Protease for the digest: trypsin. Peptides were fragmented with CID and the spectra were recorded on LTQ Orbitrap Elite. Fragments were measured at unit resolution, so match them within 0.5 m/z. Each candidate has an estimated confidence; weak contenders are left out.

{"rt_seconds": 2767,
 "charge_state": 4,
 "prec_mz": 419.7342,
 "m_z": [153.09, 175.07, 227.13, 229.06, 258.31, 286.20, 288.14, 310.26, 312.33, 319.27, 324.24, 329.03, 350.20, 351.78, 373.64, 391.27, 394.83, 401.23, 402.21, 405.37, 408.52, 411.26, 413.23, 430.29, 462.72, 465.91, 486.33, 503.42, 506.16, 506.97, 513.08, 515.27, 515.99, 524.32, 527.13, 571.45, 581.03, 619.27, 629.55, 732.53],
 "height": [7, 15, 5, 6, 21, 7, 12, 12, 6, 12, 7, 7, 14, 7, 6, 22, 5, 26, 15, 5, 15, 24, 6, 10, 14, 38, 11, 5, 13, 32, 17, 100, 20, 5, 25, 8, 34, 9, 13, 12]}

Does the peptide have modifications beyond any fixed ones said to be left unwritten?
No, nothing to report.

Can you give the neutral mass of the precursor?
1674.908 Da, where the mass equals 4 times (m/z − 1.00728).

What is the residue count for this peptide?
Residues: 16.

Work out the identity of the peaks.
175.07 -> y1 +R, 515.27 -> y4 +ALR, 258.31 -> y4++, 394.83 -> y7++ +TGD, 430.29 -> y8++ +A, 465.91 -> y9++ +A, 581.03 -> y11++ +MV, 629.55 -> y12++ +P, 503.42 -> y14+++ +LH, 527.13 -> y15+++ +A, 324.24 -> b6++, 373.64 -> b7++ +V, 401.23 -> b4-H2O, 486.33 -> b10-H2O++, 391.27 -> a4, 619.27 -> a6

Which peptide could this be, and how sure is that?
PALHPMVAATGDALRR (confidence 0.99)

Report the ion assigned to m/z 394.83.
Ion y7++ is the peak at m/z 394.83: the last 7 residues (TGDALRR), charge 2+.

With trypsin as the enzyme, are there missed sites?
Yes: after R15 (1 in all).